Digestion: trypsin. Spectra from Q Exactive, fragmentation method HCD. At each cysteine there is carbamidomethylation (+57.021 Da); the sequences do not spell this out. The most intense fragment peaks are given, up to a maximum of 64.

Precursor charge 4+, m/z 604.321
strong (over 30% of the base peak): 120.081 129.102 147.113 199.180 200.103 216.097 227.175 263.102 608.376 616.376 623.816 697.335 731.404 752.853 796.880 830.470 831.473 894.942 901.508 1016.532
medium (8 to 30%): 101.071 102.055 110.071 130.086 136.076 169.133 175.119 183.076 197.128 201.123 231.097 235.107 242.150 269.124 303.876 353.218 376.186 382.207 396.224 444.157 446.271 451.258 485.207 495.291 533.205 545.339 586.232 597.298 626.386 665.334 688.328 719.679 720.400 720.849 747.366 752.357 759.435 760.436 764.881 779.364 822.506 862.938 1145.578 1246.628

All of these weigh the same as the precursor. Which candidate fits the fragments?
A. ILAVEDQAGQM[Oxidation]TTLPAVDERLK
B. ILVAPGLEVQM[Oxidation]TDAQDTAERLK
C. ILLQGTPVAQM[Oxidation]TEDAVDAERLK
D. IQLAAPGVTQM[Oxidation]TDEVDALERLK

Best fit: C
b and y ions with a match: 5 for A, 4 for B, 17 for C and 3 for D.

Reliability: 0.99
Peak annotations: y6 = 731.40, a2 = 199.18, y1-H2O = 129.10, b2 = 227.18, y5 = 616.38, y14++ = 796.88, y11++ = 623.82, y9 = 1016.53, y7 = 830.47, y8 = 901.51, y12++ = 697.34, y13-NH3++ = 752.85, y16++ = 894.94, y1 = 147.11, b6-H2O = 608.38, internal AQ = 200.10, imm Q = 101.07, internal LQ = 242.15, internal PV-CO = 169.13, y11 = 1246.63, internal PV = 197.13, b6 = 626.39, imm E = 102.06, y14-CH4SO++ = 764.88, y13-H2O++ = 752.36, internal TE = 231.10, y4 = 545.34, y12-H2O++ = 688.33, y16-CH4SO++ = 862.94, b8 = 822.51, y10 = 1145.58, y1-NH3 = 130.09, internal PVAQ = 396.22, y8++ = 451.26, y12-CH4SO++ = 665.33